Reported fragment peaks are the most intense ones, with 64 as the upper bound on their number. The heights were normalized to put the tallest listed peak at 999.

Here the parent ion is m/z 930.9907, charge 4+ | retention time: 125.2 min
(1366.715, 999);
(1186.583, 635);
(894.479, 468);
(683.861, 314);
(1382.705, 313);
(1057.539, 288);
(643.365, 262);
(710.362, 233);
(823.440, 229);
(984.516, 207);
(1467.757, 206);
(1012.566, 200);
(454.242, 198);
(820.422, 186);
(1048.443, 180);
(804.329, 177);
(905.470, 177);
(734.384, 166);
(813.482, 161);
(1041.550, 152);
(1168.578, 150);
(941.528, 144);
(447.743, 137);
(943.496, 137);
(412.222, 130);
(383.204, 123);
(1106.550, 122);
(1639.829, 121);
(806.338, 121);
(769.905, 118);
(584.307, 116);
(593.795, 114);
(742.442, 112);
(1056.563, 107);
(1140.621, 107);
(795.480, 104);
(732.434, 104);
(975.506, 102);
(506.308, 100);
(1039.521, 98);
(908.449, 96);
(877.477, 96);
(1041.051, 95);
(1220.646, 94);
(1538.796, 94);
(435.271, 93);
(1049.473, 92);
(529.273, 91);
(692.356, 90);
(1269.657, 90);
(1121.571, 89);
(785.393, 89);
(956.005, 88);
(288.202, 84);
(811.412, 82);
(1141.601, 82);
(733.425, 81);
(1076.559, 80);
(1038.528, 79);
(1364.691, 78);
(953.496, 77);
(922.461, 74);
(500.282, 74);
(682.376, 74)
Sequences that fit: {"HPASAFVLAYEPVWAIGTGLTATPEQAQAVHAFLR at M+1": "99%"}
Modified residues: none | Formula: C173H259N45O47 | Intensity explained: 78% | Bond coverage: 25 of 34 | Stretches of unproven order: H1-V7, P12-V13, I16-G17, L34-R35
Identified fragments:
y2	288.20
int(PVW)	383.20
b8++	412.22
y3	435.27
b9++	447.74
int(PVWA)	454.24
y4	506.31
b10++	529.27
b11++	593.80
y5	643.37
y12++	683.86
b7-H2O	692.36
b7	710.36
y13++	734.38
y6	742.44
y14++	769.91
b15-H2O++	811.41
y7	813.48
b15++	820.42
b8	823.44
b9	894.48
b17++	905.47
y8	941.53
b18++	956.01
b19-H2O++	975.51
b19++	984.52
y9	1012.57
b10-H2O	1039.52
b20++	1041.05
b20++ M+1	1041.55
b10	1057.54
y21++	1076.56
y10	1140.62
b11-H2O	1168.58
b11	1186.58
y11	1269.66
b13-H2O	1364.69
y12	1366.72
b13	1382.71
y13	1467.76
y14	1538.80
b15	1639.83

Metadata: For digestion, trypsin was used. Data were collected with HCD fragmentation on Q Exactive Plus.